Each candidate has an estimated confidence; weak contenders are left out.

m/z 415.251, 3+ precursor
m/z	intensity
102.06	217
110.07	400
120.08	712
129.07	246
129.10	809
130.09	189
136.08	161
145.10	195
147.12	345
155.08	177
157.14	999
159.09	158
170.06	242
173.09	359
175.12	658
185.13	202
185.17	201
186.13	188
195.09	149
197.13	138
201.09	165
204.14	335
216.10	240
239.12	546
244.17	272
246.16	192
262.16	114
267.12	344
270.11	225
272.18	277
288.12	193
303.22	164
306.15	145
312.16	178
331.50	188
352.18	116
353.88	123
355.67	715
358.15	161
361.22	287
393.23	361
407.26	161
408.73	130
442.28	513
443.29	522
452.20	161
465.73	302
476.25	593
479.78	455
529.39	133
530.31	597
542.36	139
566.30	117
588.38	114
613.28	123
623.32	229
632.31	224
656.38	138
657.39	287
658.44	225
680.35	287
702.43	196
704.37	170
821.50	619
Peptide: AITHYEIIKR
Confidence: 99%
PTMs: none; Molecular formula: C57H94N16O15; Bond coverage: 7 of 9; Protein's organism: Brochothrix thermosphacta; Neutral mass: 1242.731 Da
Explained peaks:
m/z 102.06: immonium E
m/z 110.07: immonium H
m/z 136.08: immonium Y
m/z 157.14: a2
m/z 175.12: y1
m/z 185.13: b2
m/z 303.22: y2
m/z 353.88: y8³⁺
m/z 479.78: y7²⁺
m/z 529.39: y4
m/z 530.31: y8²⁺
m/z 658.44: y5
m/z 821.50: y6

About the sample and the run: The sample: material: bacterial cells; medium: meat simulation medium; time: exponential growth phase. Enzyme used for proteolysis: trypsin. Fragmentation: HCD; instrument: Q Exactive HF-X.